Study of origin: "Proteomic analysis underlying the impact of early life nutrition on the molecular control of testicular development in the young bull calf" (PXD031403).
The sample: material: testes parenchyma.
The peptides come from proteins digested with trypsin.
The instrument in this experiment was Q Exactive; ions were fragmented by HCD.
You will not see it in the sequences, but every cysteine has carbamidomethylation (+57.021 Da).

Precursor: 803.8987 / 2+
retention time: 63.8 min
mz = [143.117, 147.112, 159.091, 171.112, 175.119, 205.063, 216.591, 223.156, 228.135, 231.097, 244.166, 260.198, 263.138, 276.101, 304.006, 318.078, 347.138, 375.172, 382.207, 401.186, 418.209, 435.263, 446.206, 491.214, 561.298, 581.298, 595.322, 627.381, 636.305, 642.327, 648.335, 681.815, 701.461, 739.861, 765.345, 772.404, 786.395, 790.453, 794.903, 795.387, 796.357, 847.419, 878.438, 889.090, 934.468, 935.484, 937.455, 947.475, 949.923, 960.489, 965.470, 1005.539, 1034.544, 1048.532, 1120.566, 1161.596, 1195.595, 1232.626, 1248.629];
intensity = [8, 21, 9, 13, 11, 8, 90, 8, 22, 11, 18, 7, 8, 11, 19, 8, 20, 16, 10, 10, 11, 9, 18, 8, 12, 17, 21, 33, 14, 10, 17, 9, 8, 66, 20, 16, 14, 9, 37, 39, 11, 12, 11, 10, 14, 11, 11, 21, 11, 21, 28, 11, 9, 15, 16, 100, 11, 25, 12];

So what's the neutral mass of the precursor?
The expression (m/z − 1.00728) × 2 evaluates to 1605.783 Da.

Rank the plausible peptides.
VAGM[Oxidation]APVSLEGFQER, high

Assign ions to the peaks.
143.117 a2 | 171.112 b2 | 175.119 y1 | 228.135 b3 | 276.101 int. AGM[Oxidation] | 347.138 int. AGM[Oxidation]A | 375.172 b4 | 382.207 b5-CH4SO | 418.209 a5 | 446.206 b5 | 581.298 y10++ | 636.305 y5 | 642.327 b7 | 681.815 y12-NH3++ | 765.345 y6 | 795.387 parent-NH3++ | 878.438 y7 | 965.470 y8 | 1161.596 y10 | 1232.626 y11

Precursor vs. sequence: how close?
The m/z calculates to 803.8983, so the error is +0.5 ppm.

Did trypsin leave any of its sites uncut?
Missed sites: 0.

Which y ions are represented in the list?
y1, y5, y6, y7, y8, y10 and y11.

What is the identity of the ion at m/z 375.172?
For m/z 375.172, the assignment is b4: the first 4 residues (VAGM), charge 1+.